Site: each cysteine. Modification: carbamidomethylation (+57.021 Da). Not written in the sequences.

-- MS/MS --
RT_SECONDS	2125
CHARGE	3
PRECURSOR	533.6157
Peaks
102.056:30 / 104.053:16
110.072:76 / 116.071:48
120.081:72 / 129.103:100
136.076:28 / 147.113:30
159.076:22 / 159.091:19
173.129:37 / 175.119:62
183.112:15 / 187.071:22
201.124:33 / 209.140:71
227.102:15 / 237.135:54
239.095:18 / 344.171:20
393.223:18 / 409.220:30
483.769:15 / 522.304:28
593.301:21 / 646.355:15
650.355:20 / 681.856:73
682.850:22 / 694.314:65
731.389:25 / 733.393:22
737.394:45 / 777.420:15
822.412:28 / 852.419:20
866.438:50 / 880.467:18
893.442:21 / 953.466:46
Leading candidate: HVLGEGLAKGEDAFR (secure)
Modified residues: none | Formula: C70H111N21O22 | Calculated monoisotopic mass: 1597.8213 Da | Mass error: +2.5 ppm | Share of listed intensity explained: 49% | Protein: Probable helicase with zinc finger domain (HELZ, P42694) | Precursor neutral mass: 1597.825 Da | Residues whose order the peaks leave open: L3-G6, G10-D12, A13-F14
Labelled peaks: immonium H at 110.072, y13 2+ at 681.856, immonium F at 120.081, a2 at 209.140, y6 at 694.314, y1 at 175.119, b2 at 237.135, immonium E at 102.056, y7 at 822.412, y14 2+ at 731.389, internal-GE-CO at 159.076, internal-GE at 187.071, b6 at 593.301, y8 at 893.442, y3 at 393.223, b8 at 777.420

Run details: Origin (species): Homo sapiens. Conditions of this sample: strain: HEK293T; medium: DMEM with 10% fetal calf serum and 2 mM glutamine; method: Q Exactive, HCD, label-free. Cleaved with trypsin. Which fragmentation method? HCD.